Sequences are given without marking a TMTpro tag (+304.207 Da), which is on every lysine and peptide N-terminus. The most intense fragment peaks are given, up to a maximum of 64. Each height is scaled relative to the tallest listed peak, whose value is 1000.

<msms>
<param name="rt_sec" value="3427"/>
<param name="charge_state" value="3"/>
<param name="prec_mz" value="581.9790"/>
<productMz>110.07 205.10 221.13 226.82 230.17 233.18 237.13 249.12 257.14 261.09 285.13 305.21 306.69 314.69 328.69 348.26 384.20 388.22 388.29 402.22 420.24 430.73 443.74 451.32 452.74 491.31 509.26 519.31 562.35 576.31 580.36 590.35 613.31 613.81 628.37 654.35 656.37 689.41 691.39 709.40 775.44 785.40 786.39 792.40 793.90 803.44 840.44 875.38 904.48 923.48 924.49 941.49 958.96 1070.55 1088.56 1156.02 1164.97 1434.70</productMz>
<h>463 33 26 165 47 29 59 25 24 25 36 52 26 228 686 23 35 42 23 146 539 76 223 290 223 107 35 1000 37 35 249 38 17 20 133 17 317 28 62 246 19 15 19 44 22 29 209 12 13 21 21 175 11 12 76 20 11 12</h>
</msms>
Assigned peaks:
imm H	110.07
FT-CO internal	221.13
VH internal	237.13
FT internal	249.12
HF-CO internal	257.14
ME internal	261.09
HF internal	285.13
tag ion	305.21
b3 2+	328.69
VHF internal	384.20
b4 2+	402.22
b1	420.24
b5-H2O 2+	443.74
y1	451.32
b5 2+	452.74
a2	491.31
b6-H2O 2+	509.26
b2	519.31
y2-H2O	562.35
y2	580.36
y7 2+	613.31
y7 2+ 13C	613.81
a3	628.37
b3	656.37
y3-H2O	691.39
y3	709.40
a4	775.44
b4	803.44
y4	840.44
b5	904.48
y5-H2O	923.48
y5-H2O 13C	924.49
y5	941.49
y6-H2O	1070.55
y6	1088.56
Candidate peptides:
#1 DVHFTMEEK (0.99)
Modifications: only the fixed ones
Theoretical neutral mass: 1742.9159 Da
Intensity explained: 85%
Bond coverage: 8 of 8
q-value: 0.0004
Source protein: Protein translocase subunit SecA (secA, Q6MR29)
Protein positions: 249-257
Taxon: Bdellovibrio bacteriovorus

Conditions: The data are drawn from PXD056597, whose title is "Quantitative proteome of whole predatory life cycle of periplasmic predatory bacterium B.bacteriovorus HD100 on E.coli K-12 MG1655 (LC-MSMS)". The sample was taken from Bdellovibrio bacteriovorus HD100. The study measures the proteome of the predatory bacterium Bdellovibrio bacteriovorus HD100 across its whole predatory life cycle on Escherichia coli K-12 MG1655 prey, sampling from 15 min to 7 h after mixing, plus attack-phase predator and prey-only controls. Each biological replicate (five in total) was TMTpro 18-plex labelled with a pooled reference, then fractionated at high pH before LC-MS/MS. The sample: strain: HD100 and K-12 MG1655; material: cell pellet; genotype: wild type; medium: Ca/HEPES buffer. Protein digestion was performed with trypsin. What were the spectra measured on? Orbitrap Fusion Lumos.